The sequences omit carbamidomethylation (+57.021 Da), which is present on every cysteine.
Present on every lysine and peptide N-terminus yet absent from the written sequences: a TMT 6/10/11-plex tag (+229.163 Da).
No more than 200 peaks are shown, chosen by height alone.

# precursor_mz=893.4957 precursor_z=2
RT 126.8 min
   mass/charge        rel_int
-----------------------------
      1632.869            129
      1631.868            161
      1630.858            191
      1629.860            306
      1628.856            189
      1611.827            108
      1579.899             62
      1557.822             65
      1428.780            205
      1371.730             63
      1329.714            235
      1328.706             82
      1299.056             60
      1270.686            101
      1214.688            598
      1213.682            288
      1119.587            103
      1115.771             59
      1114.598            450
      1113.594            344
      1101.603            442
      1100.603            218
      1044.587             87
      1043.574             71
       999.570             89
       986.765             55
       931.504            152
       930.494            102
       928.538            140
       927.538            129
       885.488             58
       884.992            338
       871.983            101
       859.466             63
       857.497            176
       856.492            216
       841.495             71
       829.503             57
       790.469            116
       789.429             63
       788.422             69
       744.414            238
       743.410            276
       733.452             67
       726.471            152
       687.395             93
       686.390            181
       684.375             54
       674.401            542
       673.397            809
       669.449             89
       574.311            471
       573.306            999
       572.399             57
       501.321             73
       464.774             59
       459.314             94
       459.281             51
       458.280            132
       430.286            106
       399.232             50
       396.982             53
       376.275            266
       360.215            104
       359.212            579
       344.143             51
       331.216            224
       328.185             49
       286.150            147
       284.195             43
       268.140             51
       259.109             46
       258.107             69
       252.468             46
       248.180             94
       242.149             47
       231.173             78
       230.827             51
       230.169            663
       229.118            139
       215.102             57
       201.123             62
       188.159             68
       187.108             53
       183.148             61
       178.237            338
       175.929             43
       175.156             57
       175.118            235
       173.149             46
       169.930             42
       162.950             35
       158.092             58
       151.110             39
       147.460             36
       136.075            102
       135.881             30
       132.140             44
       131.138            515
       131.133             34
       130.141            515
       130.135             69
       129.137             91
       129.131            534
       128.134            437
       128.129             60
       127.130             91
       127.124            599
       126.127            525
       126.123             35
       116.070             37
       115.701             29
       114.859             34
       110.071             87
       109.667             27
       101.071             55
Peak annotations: 175.118 = y(1) | 673.397 = y(6) | 788.422 = y(7) | 859.466 = y(8) | 930.494 = y(9) | 1043.574 = y(10) | 1100.603 = y(11) | 1213.682 = y(12) | 1328.706 = y(13) | 359.212 = b(1) | 458.280 = b(2) | 573.306 = b(3) | 686.390 = b(4) | 743.410 = b(5) | 856.492 = b(6) | 927.538 = b(7) | 1113.594 = b(9) | 158.092 = y(1)-NH3 | 286.150 = y(2)-NH3 | 399.232 = y(3)-NH3 | 331.216 = a(1) | 430.286 = a(2) | 884.992 = p-NH3++ | 187.108 = internal VD-CO | 201.123 = internal DI-CO | 215.102 = internal VD | 229.118 = internal DI | 242.149 = internal LQ | 258.107 = internal AAD | 284.195 = internal IGL | 328.185 = internal VDI | 101.071 = imm. Q | 230.169 = cleaved tag | 126.123 = reporter ion | 126.127 = reporter ion | 127.124 = reporter ion | 127.130 = reporter ion | 128.129 = reporter ion | 128.134 = reporter ion | 129.131 = reporter ion | 129.137 = reporter ion | 130.135 = reporter ion | 130.141 = reporter ion | 131.133 = reporter ion | 131.138 = reporter ion | 132.140 = reporter ion isotope | 231.173 = cleaved tag isotope | 360.215 = b(1) isotope | 459.281 = b(2) isotope | 574.311 = b(3) isotope | 674.401 = y(6) isotope | 687.395 = b(4) isotope | 744.414 = b(5) isotope | 789.429 = y(7) isotope | 857.497 = b(6) isotope | 885.488 = p-NH3++ isotope | 928.538 = b(7) isotope | 1114.598 = b(9) isotope
First choice: EVDIGLAADVGTLQR - 99%
Monoisotopic mass: 1784.9835 Da
Bond coverage: 10 of 14
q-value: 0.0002
Source protein: Enoyl-CoA hydratase 1 (ECH1, A0ABI8AAK7)
Protein positions: 189-203

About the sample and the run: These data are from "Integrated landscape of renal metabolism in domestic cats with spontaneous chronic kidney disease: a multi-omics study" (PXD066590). This sample is of Felis catus origin. The sample: material: kidney cortex. The protease here was trypsin. For these measurements the instrument was Orbitrap Fusion Lumos.